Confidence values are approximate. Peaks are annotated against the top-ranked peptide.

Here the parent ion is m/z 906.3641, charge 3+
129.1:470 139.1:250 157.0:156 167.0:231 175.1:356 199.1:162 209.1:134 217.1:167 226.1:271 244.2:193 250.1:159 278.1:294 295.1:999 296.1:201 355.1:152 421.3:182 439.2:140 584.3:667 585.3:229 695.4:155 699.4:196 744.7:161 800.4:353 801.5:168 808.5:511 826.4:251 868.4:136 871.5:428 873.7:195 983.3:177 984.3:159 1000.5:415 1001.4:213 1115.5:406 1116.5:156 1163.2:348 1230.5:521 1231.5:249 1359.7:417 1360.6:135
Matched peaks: 167.0 = b2-H3PO4, 175.1 = y1, 295.1 = b3-H3PO4, 421.3 = y3, 439.2 = b5-H3PO4, 584.3 = y4, 585.3 = y4+i, 695.4 = b14-H3PO4^2, 699.4 = y5, 744.7 = y12^2 or b14^2, 800.4 = y6, 801.5 = y6+i, 871.5 = y7, 873.7 = precursor-H3PO4^3, 983.3 = y17^2 or y8-NH3, 1000.5 = y8, 1001.4 = y8+i, 1115.5 = y9, 1116.5 = y9+i, 1163.2 = y21^2, 1230.5 = y10, 1231.5 = y10+i, 1359.7 = y11, 1360.6 = y11+i
Proposed peptides:
1. S(+79.97)PQGSSESTSSDKEDDEATDYVFR [more likely than not]
2. SPQGSSESTS(+79.97)SDKEDDEATDYVFR [less likely]
3. SPQGSS(+79.97)ESTSSDKEDDEATDYVFR [less likely]
4. SPQGSSES(+79.97)TSSDKEDDEATDYVFR [less likely]
Positional isomers that this scan does not fully resolve.
Protein: Small G protein signaling modulator 1 (Sgsm1, Q8BPQ7) | Position in protein: 397-420 | Neutral mass: 2716.070 Da

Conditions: Sample origin: Mus musculus. Spectra from Orbitrap Fusion Lumos. The fragment scans are low resolution (about ±0.5 m/z).